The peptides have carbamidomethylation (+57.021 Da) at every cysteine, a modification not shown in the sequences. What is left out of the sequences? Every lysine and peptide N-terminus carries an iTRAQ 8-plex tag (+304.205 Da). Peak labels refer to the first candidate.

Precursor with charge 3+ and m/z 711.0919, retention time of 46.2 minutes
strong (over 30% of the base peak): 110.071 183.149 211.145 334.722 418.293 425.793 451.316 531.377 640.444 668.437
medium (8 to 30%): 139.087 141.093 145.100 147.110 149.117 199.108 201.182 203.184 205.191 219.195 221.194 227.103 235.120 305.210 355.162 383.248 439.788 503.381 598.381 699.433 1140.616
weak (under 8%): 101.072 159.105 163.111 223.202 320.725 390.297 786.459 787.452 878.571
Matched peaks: 451.316: y1 | 598.381: y2 | 699.433: y3 | 786.459: y4 | 1140.616: y7 | 418.293: b1 | 531.377: b2 | 668.437: b3 | 334.722: b3++ | 383.248: b4++ | 878.571: b5 | 439.788: b5++ | 390.297: a1 | 503.381: a2 | 640.444: a3 | 183.149: int PI-CO | 199.108: int PE-CO | 211.145: int PI | 227.103: int PE | 235.120: int HP | 355.162: int PEQ | 101.072: immonium Q | 110.071: immonium H | 305.210: whole tag
Proposed sequence: LLHPIIPEQSTFK [very strong, 99%]
Error: -5.8 ppm
Intensity explained: 79%
Cleavages seen: 10 of 12
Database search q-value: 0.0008

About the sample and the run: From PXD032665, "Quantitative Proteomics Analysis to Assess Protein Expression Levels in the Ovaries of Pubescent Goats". The sample derives from Capra hircus. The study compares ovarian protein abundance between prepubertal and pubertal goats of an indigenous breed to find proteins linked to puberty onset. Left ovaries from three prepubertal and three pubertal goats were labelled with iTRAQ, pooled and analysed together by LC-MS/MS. Enzyme used for proteolysis: trypsin. Spectra were acquired on Q Exactive HF.